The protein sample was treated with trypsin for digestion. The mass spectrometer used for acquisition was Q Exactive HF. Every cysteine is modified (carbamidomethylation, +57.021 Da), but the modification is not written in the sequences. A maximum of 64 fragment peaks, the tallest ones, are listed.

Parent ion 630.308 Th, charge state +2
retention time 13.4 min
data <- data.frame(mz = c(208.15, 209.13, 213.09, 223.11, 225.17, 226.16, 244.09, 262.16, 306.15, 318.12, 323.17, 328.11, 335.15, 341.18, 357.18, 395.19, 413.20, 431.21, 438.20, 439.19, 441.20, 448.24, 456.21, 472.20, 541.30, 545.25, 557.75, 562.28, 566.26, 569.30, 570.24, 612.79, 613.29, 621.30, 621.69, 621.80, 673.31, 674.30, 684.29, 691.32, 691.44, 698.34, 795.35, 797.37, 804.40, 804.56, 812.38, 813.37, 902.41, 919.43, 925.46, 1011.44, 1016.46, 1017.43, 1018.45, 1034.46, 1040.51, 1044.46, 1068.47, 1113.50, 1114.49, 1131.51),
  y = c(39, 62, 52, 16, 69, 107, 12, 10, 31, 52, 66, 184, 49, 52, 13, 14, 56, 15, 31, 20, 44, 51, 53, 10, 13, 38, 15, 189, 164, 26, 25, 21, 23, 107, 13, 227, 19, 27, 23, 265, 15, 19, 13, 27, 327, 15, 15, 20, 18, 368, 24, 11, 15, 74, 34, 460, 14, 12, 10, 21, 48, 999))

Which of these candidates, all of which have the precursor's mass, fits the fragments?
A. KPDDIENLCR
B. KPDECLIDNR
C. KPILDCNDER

The peptide is KPDDIENLCR (A).

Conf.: 99%
Peak identities:
| m/z | ion |
|---|---|
| 335.15 | y2 |
| 448.24 | y3 |
| 562.28 | y4 |
| 691.32 | y5 |
| 804.40 | y6 |
| 919.43 | y7 |
| 1034.46 | y8 |
| 1131.51 | y9 |
| 566.26 | y9++ |
| 226.16 | b2 |
| 341.18 | b3 |
| 456.21 | b4 |
| 569.30 | b5 |
| 698.34 | b6 |
| 812.38 | b7 |
| 925.46 | b8 |
| 318.12 | y2-NH3 |
| 431.21 | y3-NH3 |
| 545.25 | y4-NH3 |
| 673.31 | y5-H2O |
| 674.30 | y5-NH3 |
| 1017.43 | y8-NH3 |
| 1113.50 | y9-H2O |
| 1114.49 | y9-NH3 |
| 208.15 | b2-H2O |
| 209.13 | b2-NH3 |
| 323.17 | b3-H2O |
| 438.20 | b4-H2O |
| 439.19 | b4-NH3 |
| 795.35 | b7-NH3 |
| 1068.47 | b9-NH3 |
| 541.30 | a5 |
| 621.30 | precursor-H2O++ |
| 621.80 | precursor-NH3++ |
| 213.09 | internal PD |
| 244.09 | internal EN |
| 328.11 | internal PDD |
| 357.18 | internal IEN |
| 441.20 | internal PDDI |
| 570.24 | internal PDDIE |
| 684.29 | internal PDDIEN |